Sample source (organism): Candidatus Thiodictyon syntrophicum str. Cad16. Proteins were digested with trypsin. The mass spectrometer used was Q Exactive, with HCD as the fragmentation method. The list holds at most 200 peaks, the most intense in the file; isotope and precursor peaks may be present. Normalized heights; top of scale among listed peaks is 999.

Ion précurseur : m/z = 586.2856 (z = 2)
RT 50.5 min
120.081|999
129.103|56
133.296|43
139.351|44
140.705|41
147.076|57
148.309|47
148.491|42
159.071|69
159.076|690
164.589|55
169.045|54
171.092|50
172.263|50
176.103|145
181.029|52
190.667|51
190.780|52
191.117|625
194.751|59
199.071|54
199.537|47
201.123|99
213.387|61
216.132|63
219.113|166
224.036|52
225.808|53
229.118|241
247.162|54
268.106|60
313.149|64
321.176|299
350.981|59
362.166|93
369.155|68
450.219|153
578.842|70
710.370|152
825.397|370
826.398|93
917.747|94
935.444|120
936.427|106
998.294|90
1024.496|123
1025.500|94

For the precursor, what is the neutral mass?
1170.557 Da = 2 × (m/z − 1.00728).

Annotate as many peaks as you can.
immonium F = 120.081, y1-H2O = 129.103, a2 = 191.117, y2-H2O = 216.132, b2 = 219.113, y3 = 321.176, y4 = 450.219, y6 = 710.370, y7 = 825.397, y7 M+1 = 826.398, y8-H2O = 935.444, y8-NH3 = 936.427, y9 = 1024.496, y9 M+1 = 1025.500

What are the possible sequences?
FAQDFLESSK (0.99)

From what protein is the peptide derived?
aconitate hydratase (THSYN_26575, A0A2K8UGA2), residues 853 to 862.

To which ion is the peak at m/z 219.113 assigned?
The peak at m/z 219.113 is assigned to b2, which represents the first 2 residues (FA), charge 1+.

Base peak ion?
The ion observed at m/z 120.081 is immonium F. It represents the immonium ion of phenylalanine.

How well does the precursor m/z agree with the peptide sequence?
Calc. m/z 586.2851, error +0.8 ppm.